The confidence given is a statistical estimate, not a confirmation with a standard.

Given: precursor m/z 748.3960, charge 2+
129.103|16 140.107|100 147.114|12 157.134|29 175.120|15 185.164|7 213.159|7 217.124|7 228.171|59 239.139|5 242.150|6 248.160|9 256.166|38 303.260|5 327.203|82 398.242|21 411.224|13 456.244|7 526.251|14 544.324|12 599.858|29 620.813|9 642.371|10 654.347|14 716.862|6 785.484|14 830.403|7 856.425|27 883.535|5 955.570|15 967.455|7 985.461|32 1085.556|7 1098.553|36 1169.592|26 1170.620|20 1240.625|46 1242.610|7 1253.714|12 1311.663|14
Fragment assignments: y(1) (147.114) | y(2) (248.160) | y(3) (411.224) | y(4) (526.251) | y(5) (654.347) | y(7) (856.425) | y(8) (985.461) | y(9) (1098.553) | y(10) (1169.592) | y(11) (1240.625) | y(11)^2 (620.813) | y(12) (1311.663) | b(2) (256.166) | b(3) (327.203) | b(4) (398.242) | y(1)-H2O (129.103) | y(8)-H2O (967.455) | b(2)-NH3 (239.139) | a(1) (157.134) | a(2) (228.171)
Rank 1: K[Propionyl]AAALEAMKDYTK (85%)
Modified residues: propionylation on K1
Chemical formula: C66H110N16O21S
Error: +1.5 ppm
Explained intensity: 63%
Backbone bonds with an ion: 11 of 12
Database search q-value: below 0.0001
Protein's organism: Homo sapiens
Residues the ladder does not order: A7-M8

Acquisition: The analysed material came from Homo sapiens. Experimental condition: strain: U2OS; material: cells (histone gel bands from total extract). Proteins were subjected to digestion with trypsin. Instrument and fragmentation method: Q Exactive HF, HCD.